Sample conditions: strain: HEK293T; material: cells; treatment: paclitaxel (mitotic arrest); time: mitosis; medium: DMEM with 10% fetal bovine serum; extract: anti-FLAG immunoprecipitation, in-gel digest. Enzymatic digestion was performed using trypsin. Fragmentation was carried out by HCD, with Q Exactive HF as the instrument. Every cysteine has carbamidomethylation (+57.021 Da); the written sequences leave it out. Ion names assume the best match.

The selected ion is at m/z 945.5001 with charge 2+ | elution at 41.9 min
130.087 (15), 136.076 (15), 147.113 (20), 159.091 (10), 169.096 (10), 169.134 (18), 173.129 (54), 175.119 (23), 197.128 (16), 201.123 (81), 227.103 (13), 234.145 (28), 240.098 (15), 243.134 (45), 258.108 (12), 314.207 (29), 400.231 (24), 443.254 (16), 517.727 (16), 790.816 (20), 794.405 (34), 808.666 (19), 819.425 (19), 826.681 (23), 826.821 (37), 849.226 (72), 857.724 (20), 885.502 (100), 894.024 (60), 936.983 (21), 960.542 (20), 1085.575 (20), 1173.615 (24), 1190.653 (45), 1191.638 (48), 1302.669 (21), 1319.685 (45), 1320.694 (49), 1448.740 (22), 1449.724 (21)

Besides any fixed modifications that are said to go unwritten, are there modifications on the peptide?
No, none.

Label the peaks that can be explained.
mz,ion
147.113,y1 +K
234.145,y2 +S
960.542,y8
1190.653,y10 +TE
1319.685,y11 +E
201.123,b2 +SL
314.207,b3 +L
443.254,b4 +E
130.087,y1-NH3
1173.615,y10-NH3
1302.669,y11-NH3
173.129,a2
936.983,precursor-NH3^2
1320.694,y11 13C

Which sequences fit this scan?
SLLEQETENLRTEISK, secure, 99%

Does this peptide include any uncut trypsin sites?
Total missed: 1 (after R11).

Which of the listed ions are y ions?
y1, y2, y8, y10 and y11.

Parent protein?
RB1-inducible coiled-coil protein 1 (RB1CC1, Q8TDY2), residues 1091 to 1106.

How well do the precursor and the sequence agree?
The error is +6.1 ppm, given a calculated m/z of 945.4944.